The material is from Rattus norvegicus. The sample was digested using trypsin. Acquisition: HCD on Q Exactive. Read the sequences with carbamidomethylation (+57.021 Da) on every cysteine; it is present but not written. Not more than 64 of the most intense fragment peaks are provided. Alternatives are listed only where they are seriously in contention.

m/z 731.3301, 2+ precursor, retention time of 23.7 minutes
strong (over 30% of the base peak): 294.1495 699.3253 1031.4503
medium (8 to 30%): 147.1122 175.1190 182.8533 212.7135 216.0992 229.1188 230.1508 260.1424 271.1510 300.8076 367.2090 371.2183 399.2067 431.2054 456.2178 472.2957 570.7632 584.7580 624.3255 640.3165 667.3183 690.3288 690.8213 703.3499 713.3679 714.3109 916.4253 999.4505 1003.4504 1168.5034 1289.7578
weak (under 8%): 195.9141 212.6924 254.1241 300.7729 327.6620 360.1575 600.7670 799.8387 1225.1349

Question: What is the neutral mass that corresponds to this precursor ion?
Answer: 1460.646 Da, found by subtracting 1.00728 from the m/z and multiplying the difference by 2.

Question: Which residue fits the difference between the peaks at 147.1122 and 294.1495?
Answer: Taking the difference yields 147.0373, in agreement with methionine (M) with oxidation, residue mass 147.0354.

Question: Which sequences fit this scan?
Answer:
1. NRQPQYEDHM(ox)K (confidence 99%)

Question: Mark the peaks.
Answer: 147.1122 = y1 | 230.1508 = y2-CH4SO | 254.1241 = b2-NH3 | 271.1510 = b2 | 294.1495 = y2 | 367.2090 = y3-CH4SO | 371.2183 = a3 | 399.2067 = b3 | 431.2054 = y3 | 584.7580 = b9(2+) | 624.3255 = b5 | 699.3253 = prec-CH4SO(2+) | 916.4253 = b7 | 999.4505 = y8-CH4SO | 1003.4504 = a8 | 1031.4503 = b8 | 1168.5034 = b9

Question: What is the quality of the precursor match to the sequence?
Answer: theoretical_mz=731.3306; error=-0.7 ppm.

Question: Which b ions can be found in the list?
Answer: b2, b3, b5, b7, b8 and b9.

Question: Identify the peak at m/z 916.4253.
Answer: Peak m/z 916.4253 -> b7: the first 7 residues (NRQPQYE), charge 1+.

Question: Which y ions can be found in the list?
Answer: y1, y2 and y3.